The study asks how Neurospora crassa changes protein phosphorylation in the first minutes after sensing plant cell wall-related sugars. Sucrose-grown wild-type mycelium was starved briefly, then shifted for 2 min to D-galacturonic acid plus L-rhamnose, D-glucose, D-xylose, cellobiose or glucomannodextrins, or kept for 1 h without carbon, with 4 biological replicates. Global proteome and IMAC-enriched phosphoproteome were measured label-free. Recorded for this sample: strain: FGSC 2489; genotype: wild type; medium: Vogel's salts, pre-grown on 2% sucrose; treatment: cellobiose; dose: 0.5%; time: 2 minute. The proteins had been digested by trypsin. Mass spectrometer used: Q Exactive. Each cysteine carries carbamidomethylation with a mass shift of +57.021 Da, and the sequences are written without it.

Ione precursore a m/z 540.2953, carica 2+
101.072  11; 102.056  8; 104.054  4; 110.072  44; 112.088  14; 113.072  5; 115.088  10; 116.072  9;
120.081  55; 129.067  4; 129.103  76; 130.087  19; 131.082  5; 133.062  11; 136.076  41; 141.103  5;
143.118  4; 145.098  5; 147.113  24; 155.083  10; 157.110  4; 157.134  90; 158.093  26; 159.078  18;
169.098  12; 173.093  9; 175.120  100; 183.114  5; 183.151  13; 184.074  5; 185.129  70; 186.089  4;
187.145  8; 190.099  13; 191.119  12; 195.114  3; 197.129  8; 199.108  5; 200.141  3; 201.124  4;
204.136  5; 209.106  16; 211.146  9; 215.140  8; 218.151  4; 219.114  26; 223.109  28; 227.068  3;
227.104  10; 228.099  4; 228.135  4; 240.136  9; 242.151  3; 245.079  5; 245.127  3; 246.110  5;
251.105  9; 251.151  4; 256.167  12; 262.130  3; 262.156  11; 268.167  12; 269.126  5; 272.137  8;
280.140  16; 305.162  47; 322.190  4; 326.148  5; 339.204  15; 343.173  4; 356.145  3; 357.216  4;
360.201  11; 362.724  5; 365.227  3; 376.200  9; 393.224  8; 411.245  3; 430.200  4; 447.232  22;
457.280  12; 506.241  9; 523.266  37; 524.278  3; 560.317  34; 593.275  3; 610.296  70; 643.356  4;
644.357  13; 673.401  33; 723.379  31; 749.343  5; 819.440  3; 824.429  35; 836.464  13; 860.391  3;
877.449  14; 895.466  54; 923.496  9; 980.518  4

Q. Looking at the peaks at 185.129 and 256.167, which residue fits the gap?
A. The difference is 71.038, which corresponds to alanine (A), residue mass 71.037.

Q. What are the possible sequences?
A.
1. ALATISYGQR [99%]

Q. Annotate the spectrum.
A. 101.072 is immonium Q; 112.088 is immonium R-NH3; 136.076 is immonium Y; 145.098 is AT-CO internal; 155.083 is AT-H2O internal; 157.110 is y1-H2O; 157.134 is a2; 158.093 is y1-NH3; 173.093 is AT internal; 175.120 is y1; 183.114 is IS-H2O internal; 185.129 is b2; 186.089 is GQ internal; 187.145 is TI-CO internal; 197.129 is TI-H2O internal; 201.124 is IS internal; 215.140 is TI internal; 223.109 is SY-CO internal; 251.105 is SY internal; 256.167 is b3; 339.204 is b4-H2O; 343.173 is y3-NH3; 357.216 is b4; 360.201 is y3; 506.241 is y4-NH3; 523.266 is y4; 593.275 is y5-NH3; 610.296 is y5; 723.379 is y6; 824.429 is y7; 877.449 is y8-H2O; 895.466 is y8